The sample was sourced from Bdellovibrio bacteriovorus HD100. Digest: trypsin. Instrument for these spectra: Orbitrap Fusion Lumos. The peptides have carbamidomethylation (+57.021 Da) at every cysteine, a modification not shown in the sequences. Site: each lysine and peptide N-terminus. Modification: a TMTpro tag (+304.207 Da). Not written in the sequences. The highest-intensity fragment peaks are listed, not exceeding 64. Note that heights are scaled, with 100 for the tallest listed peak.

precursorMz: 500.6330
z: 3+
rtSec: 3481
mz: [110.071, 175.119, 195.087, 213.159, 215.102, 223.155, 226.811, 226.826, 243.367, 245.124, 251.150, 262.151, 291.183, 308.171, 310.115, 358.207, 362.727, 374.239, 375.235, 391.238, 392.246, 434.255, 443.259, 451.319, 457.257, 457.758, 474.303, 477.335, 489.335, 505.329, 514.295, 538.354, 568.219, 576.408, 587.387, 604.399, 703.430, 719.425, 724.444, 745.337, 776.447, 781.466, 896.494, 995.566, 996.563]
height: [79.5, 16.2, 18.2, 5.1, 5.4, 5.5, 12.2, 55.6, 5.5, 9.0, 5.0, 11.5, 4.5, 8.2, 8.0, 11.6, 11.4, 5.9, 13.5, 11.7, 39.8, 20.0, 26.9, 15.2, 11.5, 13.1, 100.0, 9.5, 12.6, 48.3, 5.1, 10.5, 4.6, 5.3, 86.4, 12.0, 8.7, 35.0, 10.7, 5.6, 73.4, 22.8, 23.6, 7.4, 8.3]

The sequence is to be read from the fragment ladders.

The neutral mass of the precursor (m/z 500.6330, 3+) is 1498.877 Da.

Here is the y series, read from the C-terminus and starting from water plus a proton (19.018):
y1 175.119: +156.101 = R
y2 262.151: +87.032 = S
y3 375.235: +113.084 = L/I
y4 474.303: +99.068 = V
y5 587.387: +113.084 = L/I
y6 724.444: +137.057 = H
y7 781.466: +57.022 = G
y8 896.494: +115.028 = D
y9 995.566: +99.072 = V
Spacing between the final y ion and MH+: 504.32 = a mass that would fit L/I + S, or T + V, after taking off the terminal +304.21

The b ladder begins at 1.007 (a proton) and is read from the N-terminus:
b1 392.246: +391.239 = S with the terminal +304.21
b2 505.329: +113.083 = L/I
b3 604.399: +99.070 = V
b4 719.425: +115.026 = D
b5 776.447: +57.022 = G

This spectrum was matched to SIVDGHIVLSR, which has a computed mass of 1498.879 Da. Telling L from I takes more than these masses.

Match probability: 99%
Assigned peaks: y1 +R = 175.119, y2 +S = 262.151, y3 +L = 375.235, y4 +V = 474.303, y5 +I = 587.387, y6 +H = 724.444, y6^2 = 362.727, y7 +G = 781.466, y7^2 = 391.238, y8 +D = 896.494, y9 +V = 995.566, b1 +S = 392.246, b2 +I = 505.329, b3 +V = 604.399, b4 +D = 719.425, b5 +G = 776.447, b6^2 +H = 457.257, y2-17 = 245.124, y3-17 = 358.207, a2 = 477.335, a3 = 576.408, internal GH = 195.087, internal IV = 213.159, internal VD = 215.102, internal HI-28 = 223.155, internal HI = 251.150, internal GHI = 308.171, internal DGH = 310.115, imm H = 110.071, b6^2 13C = 457.758, y9 13C = 996.563